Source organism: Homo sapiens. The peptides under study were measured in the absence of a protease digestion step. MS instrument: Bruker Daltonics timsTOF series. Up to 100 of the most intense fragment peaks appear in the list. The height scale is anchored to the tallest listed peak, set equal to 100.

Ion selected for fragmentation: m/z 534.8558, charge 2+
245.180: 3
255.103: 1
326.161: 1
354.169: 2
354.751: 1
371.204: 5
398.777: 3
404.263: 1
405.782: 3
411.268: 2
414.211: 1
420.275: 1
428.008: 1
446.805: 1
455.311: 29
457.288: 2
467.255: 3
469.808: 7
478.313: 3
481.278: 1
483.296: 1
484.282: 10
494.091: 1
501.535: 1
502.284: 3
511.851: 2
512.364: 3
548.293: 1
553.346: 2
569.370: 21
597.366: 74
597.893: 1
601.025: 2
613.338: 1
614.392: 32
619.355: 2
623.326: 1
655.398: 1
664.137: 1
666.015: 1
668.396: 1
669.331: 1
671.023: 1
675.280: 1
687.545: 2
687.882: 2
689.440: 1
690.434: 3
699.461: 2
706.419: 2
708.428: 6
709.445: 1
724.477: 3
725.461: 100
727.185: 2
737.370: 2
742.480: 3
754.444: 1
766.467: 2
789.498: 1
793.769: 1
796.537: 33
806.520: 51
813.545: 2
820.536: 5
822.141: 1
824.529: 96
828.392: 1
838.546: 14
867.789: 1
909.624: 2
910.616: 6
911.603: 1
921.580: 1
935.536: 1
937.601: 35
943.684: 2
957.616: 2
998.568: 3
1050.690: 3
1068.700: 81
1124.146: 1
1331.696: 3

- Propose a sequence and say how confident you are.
  #1 VRDLLKVIL (99%)

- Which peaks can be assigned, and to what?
  245.18 -> y2 | 354.17 -> b3-NH3 | 371.20 -> b3 | 404.26 -> b7-NH3²⁺ | 455.31 -> y4-NH3 | 467.26 -> b4-NH3 | 484.28 -> b4 | 569.37 -> a5 | 597.37 -> b5 | 708.43 -> b6-NH3 | 725.46 -> b6 | 796.54 -> y7-NH3 | 806.52 -> b7-H2O | 813.55 -> y7 | 824.53 -> b7 | 909.62 -> a8 | 937.60 -> b8 | 1068.70 -> p